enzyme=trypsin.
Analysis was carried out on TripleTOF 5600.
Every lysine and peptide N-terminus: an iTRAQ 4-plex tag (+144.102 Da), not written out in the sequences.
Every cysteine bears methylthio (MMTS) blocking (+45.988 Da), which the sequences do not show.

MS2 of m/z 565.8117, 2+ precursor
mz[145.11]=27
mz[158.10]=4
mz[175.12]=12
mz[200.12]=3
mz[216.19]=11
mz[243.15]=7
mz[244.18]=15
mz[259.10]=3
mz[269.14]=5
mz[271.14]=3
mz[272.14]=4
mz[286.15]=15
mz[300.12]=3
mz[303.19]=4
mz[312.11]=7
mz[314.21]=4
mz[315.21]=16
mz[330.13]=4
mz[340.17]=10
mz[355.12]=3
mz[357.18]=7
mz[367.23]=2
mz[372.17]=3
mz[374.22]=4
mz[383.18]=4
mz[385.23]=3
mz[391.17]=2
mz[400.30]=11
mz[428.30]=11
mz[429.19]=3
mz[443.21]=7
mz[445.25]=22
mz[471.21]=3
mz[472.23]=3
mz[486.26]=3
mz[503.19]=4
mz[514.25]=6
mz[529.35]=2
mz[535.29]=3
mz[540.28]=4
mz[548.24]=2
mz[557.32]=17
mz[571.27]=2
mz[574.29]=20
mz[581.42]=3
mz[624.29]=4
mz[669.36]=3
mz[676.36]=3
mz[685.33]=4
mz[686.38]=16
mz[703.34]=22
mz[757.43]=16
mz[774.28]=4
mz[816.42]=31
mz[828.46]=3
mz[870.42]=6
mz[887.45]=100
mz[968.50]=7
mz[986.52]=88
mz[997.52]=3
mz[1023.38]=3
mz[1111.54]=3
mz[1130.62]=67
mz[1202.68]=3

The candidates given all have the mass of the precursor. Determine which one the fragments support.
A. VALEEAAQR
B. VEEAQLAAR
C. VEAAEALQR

The peptide is VALEEAAQR (A).

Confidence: 99%
Annotated peaks:
- 216.19: a1
- 286.15: y2-NH3
- 315.21: b2
- 330.13: internal EEA
- 357.18: y3-NH3
- 374.22: y3
- 400.30: a3
- 428.30: b3
- 443.21: internal ALEE
- 445.25: y4
- 574.29: y5
- 685.33: y6-H2O
- 686.38: b5
- 703.34: y6
- 757.43: b6
- 816.42: y7
- 828.46: b7
- 870.42: y8-NH3
- 887.45: y8